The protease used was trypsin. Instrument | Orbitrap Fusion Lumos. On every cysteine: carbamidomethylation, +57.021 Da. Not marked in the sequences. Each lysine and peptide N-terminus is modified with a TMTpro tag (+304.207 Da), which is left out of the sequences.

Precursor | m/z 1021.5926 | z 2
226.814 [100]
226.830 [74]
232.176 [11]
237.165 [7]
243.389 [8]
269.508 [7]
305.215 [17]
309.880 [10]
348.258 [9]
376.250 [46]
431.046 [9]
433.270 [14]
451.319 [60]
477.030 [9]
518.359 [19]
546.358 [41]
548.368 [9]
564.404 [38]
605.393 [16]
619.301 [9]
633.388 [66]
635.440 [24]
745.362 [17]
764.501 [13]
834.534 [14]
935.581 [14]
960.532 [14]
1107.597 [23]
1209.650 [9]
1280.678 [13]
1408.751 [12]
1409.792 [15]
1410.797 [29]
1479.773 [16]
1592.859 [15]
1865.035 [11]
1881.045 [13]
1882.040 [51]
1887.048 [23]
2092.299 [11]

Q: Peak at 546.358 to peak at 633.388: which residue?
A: Gap 87.030: serine (S), residue mass 87.032.

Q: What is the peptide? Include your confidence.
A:
1) AGLSPTEFTAQALK (very high, 99%)

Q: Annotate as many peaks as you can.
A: 633.388 b4, 451.319 y1, 376.250 b1, 546.358 b3, 564.404 y2, 635.440 y3, 1107.597 b8, 518.359 a3, 305.215 cleaved tag, 605.393 a4, 1409.792 y10, 433.270 b2, 834.534 y5, 960.532 b7, 935.581 y6, 348.258 a1

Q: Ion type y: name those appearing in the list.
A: y1, y2, y3, y5, y6 and y10.

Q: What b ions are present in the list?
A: b1, b2, b3, b4, b7 and b8.